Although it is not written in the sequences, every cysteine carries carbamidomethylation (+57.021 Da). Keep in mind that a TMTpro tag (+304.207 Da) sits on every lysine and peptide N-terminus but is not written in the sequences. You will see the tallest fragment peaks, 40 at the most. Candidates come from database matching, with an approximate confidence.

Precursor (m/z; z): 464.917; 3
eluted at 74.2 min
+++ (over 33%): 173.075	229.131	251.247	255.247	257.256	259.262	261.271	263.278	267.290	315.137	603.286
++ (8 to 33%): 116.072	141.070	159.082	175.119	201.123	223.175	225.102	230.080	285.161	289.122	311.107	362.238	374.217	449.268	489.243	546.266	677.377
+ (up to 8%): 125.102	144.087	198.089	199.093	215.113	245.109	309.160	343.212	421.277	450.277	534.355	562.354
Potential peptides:
1. GSLDLGGDAAGR, almost certain, 99%
Formula: C51[13C]7H98N16[15N]2O21
Backbone bonds with an ion: 9 of 11
From protein: Heterogeneous nuclear ribonucleoprotein U (Hnrnpu, A0A8C2MT42)
Residues: 57-68
Species: Cricetulus griseus
Termini: one end was not made by the enzyme
Order not fixed by the main ion series: A9-G11
Identified fragments: 175.12 is y_1, 215.11 is y_2-NH3, 362.24 is b_1, 374.22 is y_4, 421.28 is a_2, 449.27 is b_2, 489.24 is y_5, 534.36 is a_3, 546.27 is y_6, 562.35 is b_3, 603.29 is y_7, 677.38 is b_4

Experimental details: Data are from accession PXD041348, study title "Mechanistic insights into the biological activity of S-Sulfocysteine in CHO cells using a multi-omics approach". Organism: Cricetulus griseus. Experimental condition: run type: fraction series; strain: CHO-K1 GS; material: cells; extract: tryptic peptides, high pH reversed-phase fraction; fraction: fraction 1. Digest: trypsin. Recorded on timsTOF Pro.